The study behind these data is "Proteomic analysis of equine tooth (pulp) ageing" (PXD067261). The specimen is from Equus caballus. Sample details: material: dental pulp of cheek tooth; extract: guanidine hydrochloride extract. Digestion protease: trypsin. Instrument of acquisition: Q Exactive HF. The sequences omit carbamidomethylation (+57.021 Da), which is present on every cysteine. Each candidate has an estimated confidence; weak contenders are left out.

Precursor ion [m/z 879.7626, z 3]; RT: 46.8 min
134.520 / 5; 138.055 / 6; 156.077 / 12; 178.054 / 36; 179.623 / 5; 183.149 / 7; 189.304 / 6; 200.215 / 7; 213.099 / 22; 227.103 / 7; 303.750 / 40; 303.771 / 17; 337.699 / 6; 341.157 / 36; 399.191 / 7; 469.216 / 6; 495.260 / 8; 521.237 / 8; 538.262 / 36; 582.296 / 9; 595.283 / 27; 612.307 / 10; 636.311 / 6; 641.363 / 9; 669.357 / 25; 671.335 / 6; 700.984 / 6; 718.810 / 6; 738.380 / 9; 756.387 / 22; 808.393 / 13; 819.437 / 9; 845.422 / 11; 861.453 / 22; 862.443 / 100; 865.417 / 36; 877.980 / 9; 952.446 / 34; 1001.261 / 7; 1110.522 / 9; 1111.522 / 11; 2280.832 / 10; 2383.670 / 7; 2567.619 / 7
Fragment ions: 156.077 (y_1 +H), 213.099 (y_2 +G), 341.157 (y_4 +GA), 469.216 (y_5 +Q), 582.296 (y_6 +L), 808.393 (y_8 +PE), 865.417 (y_9 +G), 952.446 (y_10 +S), 1110.522 (y_12 +SA), 612.307 (y_13^2+ +I), 669.357 (b_8), 756.387 (b_9 +S), 738.380 (b_9-18), 183.149 (a_2), 641.363 (a_8), 1111.522 (y_12 isotope)
Best hit: LPSGSGAVSPTTGSAGSISASGPELQGAGH (probable)
Mods: none | Chemical formula: C109H177N33O43 | Organism: Equus caballus